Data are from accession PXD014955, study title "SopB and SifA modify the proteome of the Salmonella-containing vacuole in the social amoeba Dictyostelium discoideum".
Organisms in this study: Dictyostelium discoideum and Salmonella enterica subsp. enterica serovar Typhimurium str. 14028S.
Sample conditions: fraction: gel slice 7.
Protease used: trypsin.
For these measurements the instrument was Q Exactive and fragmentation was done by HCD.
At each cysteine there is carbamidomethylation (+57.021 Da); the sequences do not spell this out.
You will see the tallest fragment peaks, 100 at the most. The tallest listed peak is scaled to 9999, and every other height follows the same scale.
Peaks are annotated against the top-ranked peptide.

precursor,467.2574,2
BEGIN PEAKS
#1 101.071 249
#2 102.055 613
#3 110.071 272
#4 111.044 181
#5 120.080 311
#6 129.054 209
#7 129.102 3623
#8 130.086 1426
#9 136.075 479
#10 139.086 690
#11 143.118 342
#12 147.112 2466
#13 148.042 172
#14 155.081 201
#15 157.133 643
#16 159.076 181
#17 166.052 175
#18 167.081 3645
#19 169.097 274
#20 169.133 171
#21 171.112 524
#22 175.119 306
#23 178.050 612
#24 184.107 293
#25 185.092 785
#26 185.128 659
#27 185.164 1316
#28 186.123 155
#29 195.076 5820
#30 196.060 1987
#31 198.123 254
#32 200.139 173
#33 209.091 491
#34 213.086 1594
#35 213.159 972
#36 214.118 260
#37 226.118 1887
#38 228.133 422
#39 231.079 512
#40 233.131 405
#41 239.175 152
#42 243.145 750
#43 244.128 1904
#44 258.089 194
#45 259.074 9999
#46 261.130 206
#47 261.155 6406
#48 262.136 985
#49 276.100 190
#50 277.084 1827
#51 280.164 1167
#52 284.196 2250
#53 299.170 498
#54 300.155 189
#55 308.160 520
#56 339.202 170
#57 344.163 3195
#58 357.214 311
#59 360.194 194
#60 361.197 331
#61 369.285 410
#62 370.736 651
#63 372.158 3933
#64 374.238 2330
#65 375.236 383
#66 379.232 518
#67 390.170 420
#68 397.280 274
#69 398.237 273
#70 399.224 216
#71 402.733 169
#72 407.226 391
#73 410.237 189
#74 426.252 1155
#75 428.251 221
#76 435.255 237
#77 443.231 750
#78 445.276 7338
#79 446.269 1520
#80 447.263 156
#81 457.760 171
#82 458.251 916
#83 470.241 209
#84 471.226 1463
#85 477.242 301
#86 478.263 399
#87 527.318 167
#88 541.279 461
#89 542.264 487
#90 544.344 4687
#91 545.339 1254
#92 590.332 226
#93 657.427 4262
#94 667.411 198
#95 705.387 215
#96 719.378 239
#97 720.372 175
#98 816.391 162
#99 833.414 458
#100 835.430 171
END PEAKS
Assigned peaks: 147.112: y1, 261.155: y2, 374.238: y3, 445.276: y4, 544.344: y5, 657.427: y6, 402.733: y7²⁺, 277.084: b2, 390.170: b3, 129.102: y1-H2O, 130.086: y1-NH3, 243.145: y2-H2O, 244.128: y2-NH3, 357.214: y3-NH3, 428.251: y4-NH3, 527.318: y5-NH3, 370.736: y7-CH4SO²⁺, 213.086: b2-CH4SO, 259.074: b2-H2O, 372.158: b3-H2O, 471.226: b4-H2O, 542.264: b5-H2O, 102.055: a1, 435.255: precursor-CH4SO²⁺, 458.251: precursor-H2O²⁺, 143.118: int VA-CO, 157.133: int AI-CO, 171.112: int VA, 185.128: int AI, 185.164: int IV-CO, 200.139: int IN-CO, 213.159: int IV, 228.133: int IN, 284.196: int IVA, 299.170: int AIN, 360.194: int M[Oxidation]IV, 397.280: int IVAI, 398.237: int VAIN
ID: Q[Deamidated]M[Oxidation]IVAINK
Confidence: high, 99%
Elemental formula: C40H72N10O13S | Theoretical neutral mass: 932.5001 Da | Mass error: +0.2 ppm | Bond coverage: 7 of 7 | Order not shown by the fragments: none